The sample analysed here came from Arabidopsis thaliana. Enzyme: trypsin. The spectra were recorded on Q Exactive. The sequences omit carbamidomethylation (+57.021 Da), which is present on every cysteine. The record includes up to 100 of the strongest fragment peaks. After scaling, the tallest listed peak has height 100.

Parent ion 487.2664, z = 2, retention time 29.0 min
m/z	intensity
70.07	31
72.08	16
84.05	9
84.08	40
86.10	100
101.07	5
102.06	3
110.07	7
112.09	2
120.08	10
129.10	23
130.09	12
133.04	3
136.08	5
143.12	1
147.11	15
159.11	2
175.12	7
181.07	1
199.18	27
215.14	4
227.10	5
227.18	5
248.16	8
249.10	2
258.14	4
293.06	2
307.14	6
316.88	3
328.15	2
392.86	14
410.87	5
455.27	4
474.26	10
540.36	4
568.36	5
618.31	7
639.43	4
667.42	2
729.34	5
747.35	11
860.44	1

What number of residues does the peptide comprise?
It contains 9 residues.

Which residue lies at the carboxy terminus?
It is lysine (K).

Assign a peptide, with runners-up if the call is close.
1. LLEGSPETK (good)

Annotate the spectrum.
147.11  y1
248.16  y2
474.26  y4
618.31  y6
747.35  y7
860.44  y8
227.18  b2
129.10  y1-H2O
130.09  y1-NH3
729.34  y7-H2O
199.18  a2
227.10  int. PE
328.15  int. PET
70.07  imm. P
84.05  imm. E-H2O
84.08  imm. K-NH3
86.10  imm. L/I
102.06  imm. E

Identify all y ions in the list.
y1, y2, y4, y6, y7 and y8.

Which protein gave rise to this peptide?
U-box domain-containing protein 43 (PUB43, Q9SFX2), residues 282 to 290; the same sequence is also encoded elsewhere (other genes: 3).